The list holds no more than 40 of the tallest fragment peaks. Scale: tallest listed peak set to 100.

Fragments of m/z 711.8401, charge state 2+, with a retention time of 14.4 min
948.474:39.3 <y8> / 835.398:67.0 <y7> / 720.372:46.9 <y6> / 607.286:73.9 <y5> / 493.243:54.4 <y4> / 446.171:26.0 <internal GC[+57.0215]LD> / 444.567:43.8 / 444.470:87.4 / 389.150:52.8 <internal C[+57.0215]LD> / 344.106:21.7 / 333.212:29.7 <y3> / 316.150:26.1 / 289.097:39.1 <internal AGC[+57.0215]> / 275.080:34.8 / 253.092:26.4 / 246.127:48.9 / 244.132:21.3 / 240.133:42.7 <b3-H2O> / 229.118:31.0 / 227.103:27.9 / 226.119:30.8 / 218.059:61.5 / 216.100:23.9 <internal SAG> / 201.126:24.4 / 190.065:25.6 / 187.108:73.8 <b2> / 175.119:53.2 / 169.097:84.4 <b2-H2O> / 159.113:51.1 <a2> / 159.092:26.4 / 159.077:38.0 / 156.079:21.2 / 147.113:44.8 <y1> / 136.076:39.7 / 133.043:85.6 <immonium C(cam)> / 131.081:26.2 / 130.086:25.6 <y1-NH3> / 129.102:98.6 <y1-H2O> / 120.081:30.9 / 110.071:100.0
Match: VSAGC[+57.0215]LDINC[+57.0215]SVK
Est. probability: 0.99
Modifications: carbamidomethylation on C5 and carbamidomethylation on C10 | Formula: C57H99N17O21S2 | Calculated monoisotopic mass: 1421.6643 Da | Precursor mass error: +1.0 ppm | Matched intensity: 53% | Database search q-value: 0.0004 | Observed mass: 1421.666 Da

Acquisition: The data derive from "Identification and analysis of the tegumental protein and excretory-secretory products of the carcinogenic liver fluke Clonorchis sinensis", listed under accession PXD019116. The study's record names Rattus norvegicus and Clonorchis sinensis. Sample details: time: adult stage. Proteolytic enzyme: trypsin. The measurements were made on LTQ Orbitrap Elite.